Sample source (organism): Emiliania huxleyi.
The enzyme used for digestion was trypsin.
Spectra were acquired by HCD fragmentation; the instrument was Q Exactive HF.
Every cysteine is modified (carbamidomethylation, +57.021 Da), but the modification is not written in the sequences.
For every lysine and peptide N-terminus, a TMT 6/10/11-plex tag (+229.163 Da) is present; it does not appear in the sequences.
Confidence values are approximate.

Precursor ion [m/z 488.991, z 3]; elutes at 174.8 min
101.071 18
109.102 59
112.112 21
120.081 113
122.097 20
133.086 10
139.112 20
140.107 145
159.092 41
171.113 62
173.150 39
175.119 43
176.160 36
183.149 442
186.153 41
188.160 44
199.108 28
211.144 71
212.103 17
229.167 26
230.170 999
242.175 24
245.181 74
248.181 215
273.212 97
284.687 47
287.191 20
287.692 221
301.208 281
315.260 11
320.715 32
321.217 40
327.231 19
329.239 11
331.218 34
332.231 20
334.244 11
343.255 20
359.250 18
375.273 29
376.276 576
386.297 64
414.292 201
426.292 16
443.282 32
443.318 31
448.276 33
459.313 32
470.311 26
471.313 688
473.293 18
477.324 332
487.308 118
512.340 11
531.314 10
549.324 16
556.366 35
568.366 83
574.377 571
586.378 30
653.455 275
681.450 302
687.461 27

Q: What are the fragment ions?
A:
376.276: y1
477.324: y2
574.377: y3
287.692: y3(2+)
687.461: y4
301.208: b1
414.292: b2
471.313: b3
568.366: b4
681.450: b5
359.250: y1-NH3
459.313: y2-H2O
556.366: y3-H2O
273.212: a1
386.297: a2
443.318: a3
653.455: a5
171.113: int IG
183.149: int PI-CO
199.108: int PT
211.144: int PI
230.170: whole tag

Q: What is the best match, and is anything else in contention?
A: AIGPIPLPTK (prob. 0.99)

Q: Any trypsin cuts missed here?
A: Zero missed sites.

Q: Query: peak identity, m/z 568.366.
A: At m/z 568.366 the ion is b4, which denotes the first 4 residues (AIGP), charge 1+.